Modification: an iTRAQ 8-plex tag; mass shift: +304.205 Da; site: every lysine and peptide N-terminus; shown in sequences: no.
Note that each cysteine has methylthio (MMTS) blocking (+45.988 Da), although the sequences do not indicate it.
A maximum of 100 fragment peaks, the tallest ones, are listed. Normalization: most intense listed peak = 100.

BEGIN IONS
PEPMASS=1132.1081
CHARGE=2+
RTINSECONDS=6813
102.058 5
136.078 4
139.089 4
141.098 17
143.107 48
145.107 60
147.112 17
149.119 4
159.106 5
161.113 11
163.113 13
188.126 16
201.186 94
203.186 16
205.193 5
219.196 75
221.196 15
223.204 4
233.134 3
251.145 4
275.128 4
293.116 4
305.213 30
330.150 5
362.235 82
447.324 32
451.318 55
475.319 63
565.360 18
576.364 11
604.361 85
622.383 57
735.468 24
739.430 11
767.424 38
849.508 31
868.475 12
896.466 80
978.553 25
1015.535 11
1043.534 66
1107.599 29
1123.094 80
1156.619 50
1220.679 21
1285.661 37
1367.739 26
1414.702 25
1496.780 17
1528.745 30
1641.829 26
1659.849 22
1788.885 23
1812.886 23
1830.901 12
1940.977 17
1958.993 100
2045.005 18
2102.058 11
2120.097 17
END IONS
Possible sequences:
1. GIEYEFLEENLGNK [99%]
Mods: only the fixed ones
Molecular formula: C88[13C]14H159N23[15N]2O32
Monoisotopic mass: 2262.1993 Da
Precursor neutral mass: 2262.202 Da
Fragment ions: y1 at 451.318, y2 at 565.360, y3 at 622.383, y4 at 735.468, y5 at 849.508, y6 at 978.553, y7 at 1107.599, y8 at 1220.679, y9 at 1367.739, y10 at 1496.780, y11 at 1659.849, y12 at 1788.885, b1 at 362.235, b2 at 475.319, b3 at 604.361, b4 at 767.424, b5 at 896.466, b6 at 1043.534, b7 at 1156.619, b8 at 1285.661, b9 at 1414.702, b10 at 1528.745, b11 at 1641.829, b13 at 1812.886, a2 at 447.324, a3 at 576.364, a4 at 739.430, a5 at 868.475, a6 at 1015.535, p-H2O^2+ at 1123.094, EY internal at 293.116, whole tag at 305.213

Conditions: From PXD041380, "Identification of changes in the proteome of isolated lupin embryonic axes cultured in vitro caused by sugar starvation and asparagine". Species in the dataset: Lupinus albus and Lupinus mutabilis. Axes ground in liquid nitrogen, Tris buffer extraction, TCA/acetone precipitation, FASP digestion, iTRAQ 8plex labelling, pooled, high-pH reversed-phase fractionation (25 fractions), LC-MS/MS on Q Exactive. Recorded for this sample: material: embryonic axes; time: 96 h in vitro culture; medium: Heller medium. Enzymatic digestion was performed using trypsin. The experiment used Q Exactive as its mass spectrometer.